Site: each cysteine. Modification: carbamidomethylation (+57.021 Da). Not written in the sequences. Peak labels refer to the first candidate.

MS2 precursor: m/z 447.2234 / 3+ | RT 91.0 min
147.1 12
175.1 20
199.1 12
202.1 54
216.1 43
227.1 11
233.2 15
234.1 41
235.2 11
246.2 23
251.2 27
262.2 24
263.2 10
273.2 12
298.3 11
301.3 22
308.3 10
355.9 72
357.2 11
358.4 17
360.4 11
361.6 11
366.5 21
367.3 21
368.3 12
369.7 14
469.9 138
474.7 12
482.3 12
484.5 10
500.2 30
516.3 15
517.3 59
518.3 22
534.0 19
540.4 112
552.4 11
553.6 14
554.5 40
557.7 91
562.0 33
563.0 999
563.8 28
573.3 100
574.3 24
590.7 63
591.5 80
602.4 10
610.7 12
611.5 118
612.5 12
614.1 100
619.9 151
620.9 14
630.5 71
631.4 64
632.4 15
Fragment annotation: 563.0: y_9++, 619.9: y_10++, 573.3: y_5, 355.9: y_6++, 630.5: b_5, 517.3: b_4, 216.1: b_2, 500.2: b_4-NH3, 574.3: y_5 13C, 518.3: b_4 13C, 367.3: y_3-H2O
Rank 1: TNWDLHGMPIR
P(correct): 99%
Modifications: none | Elemental formula: C59H90N18O16S | Calculated monoisotopic mass: 1338.6503 Da | Bond coverage: 5 of 10 | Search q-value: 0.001 | Observed mass: 1338.648 Da | Order not shown by the fragments: W3-D4, G7-R11

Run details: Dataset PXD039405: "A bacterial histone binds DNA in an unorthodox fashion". Recorded for this sample: organism: Bdellovibrio bacteriovorus; material: cells; extract: sucrose gradient top fraction (soluble cytosolic proteins); method: LTQ Orbitrap Velos, CID, 120 min stepped gradient. Cleavage enzyme: trypsin. Peptide fragmentation: CID. Expect fragment mass errors of up to 0.5 m/z.